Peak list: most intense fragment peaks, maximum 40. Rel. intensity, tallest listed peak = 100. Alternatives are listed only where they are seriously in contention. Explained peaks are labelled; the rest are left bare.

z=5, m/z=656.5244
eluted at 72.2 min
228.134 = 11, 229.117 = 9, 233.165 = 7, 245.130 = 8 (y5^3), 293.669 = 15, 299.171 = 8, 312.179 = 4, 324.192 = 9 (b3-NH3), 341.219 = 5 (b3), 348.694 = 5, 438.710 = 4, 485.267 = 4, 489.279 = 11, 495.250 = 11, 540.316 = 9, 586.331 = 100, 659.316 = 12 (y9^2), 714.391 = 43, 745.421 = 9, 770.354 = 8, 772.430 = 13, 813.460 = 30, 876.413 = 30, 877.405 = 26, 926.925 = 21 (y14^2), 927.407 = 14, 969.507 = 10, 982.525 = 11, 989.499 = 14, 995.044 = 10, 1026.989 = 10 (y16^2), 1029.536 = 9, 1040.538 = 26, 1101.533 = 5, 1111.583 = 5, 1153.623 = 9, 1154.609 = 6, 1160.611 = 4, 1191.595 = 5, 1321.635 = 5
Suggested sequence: VIQNHLNYPFSIVSYADHFYHTDWRR
Posterior probability: 90%
Modified residues: none | Formula: C153H212N42O40 | Error: +0.3 ppm | Explained intensity: 12% | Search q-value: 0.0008 | Neutral mass: 3277.586 Da

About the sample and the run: Sample from Mus musculus. Experimental condition: material: nuclear extract; extract: GFP-trap immunoprecipitate. The peptides result from digestion with trypsin. The spectra come from Q Exactive HF-X, and fragmentation was by HCD.